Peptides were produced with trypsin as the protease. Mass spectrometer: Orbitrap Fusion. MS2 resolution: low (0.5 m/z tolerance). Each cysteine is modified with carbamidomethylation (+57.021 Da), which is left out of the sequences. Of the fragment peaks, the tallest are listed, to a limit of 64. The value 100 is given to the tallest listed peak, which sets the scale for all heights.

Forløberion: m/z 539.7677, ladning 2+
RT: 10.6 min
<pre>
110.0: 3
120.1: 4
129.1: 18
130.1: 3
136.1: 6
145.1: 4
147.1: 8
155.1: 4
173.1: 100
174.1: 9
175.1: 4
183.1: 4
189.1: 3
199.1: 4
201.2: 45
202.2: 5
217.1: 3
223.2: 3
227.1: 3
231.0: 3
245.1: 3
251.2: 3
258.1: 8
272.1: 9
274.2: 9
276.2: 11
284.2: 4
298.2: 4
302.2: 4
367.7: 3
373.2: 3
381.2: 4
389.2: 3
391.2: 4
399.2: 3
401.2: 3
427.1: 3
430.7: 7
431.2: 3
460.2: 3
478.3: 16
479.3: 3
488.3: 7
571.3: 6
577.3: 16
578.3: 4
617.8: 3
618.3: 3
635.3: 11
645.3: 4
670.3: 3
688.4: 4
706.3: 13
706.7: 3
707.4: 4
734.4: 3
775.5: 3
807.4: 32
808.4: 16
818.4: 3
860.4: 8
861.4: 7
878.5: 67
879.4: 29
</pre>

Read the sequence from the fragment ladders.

The precursor at m/z 539.7677, charge 2+, has a neutral mass of 1077.521 Da.

y series, C-terminal residue first, counted from water plus a proton (19.018):
y1 147.1: +128.1 = K/Q
y2 276.2: +129.1 = E
y3 391.2: +115.0 = D
y4 478.3: +87.1 = S
y5 577.3: +99.0 = V
y6 706.3: +129.0 = E
y7 807.4: +101.1 = T
y8 878.5: +71.1 = A
What remains between the final y ion and the whole peptide (MH+)? 200.0 = tentatively A + E, or L/I + S, or T + V, order unknown

With a proton (1.007) as the starting point, the b ladder from the N-terminus reads:
b2 201.2: +200.2 = tentatively A + E, or L/I + S, or T + V, order unknown
b3 272.1: +70.9 = A

Result: [gap 200.2]ATEVSDE(K/Q), incomplete where a mass is shown.

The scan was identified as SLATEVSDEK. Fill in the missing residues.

SL weighs 200.116, for the gap of 200.2.
Peptide mass: 1077.519 Da (calculated).

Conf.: 99%
Peak labels:
129.1	y1-H2O
147.1	y1
173.1	a2
183.1	b2-H2O
201.2	b2
272.1	b3
276.2	y2
391.2	y3
460.2	y4-H2O
478.3	y4
479.3	y4 isotope
577.3	y5
578.3	y5 isotope
670.3	b7-H2O
706.3	y6
807.4	y7
808.4	y7 isotope
860.4	y8-H2O
878.5	y8
879.4	y8 isotope